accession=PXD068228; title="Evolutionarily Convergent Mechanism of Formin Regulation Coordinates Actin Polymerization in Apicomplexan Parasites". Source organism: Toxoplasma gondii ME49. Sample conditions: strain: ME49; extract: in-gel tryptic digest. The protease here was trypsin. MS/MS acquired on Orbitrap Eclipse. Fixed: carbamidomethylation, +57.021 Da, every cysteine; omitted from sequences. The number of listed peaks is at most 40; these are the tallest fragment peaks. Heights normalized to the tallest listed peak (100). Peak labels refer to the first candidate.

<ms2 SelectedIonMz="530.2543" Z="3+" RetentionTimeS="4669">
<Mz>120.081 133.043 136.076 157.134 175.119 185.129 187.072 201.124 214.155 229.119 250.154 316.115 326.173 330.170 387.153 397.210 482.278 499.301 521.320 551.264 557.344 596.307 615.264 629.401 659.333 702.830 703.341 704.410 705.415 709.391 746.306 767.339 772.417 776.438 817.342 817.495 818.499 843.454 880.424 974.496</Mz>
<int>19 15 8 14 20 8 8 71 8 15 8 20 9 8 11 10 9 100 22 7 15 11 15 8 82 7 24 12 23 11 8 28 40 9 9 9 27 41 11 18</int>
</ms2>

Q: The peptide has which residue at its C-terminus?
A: Arginine [R].

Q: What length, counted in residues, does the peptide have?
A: Number of residues: 14.

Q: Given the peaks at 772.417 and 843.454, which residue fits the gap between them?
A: Delta = 71.037; match: alanine (A) (residue mass 71.037).

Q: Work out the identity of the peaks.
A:
175.119: y1 +R
499.301: y4 +PQV
250.154: y4^2+
659.333: y5 +C
330.170: y5^2+
772.417: y6 +I
843.454: y7 +A
974.496: y8 +M
229.119: b2 +DI
615.264: b6
746.306: b7 +M
817.342: b8 +A
482.278: y4-17
201.124: a2
157.134: int. IA-28
185.129: int. IA
187.072: int. AD
316.115: int. ADE
387.153: int. ADEA
133.043: imm(C(cam))

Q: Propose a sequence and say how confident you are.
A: DIADEAMAICPQVR (99%)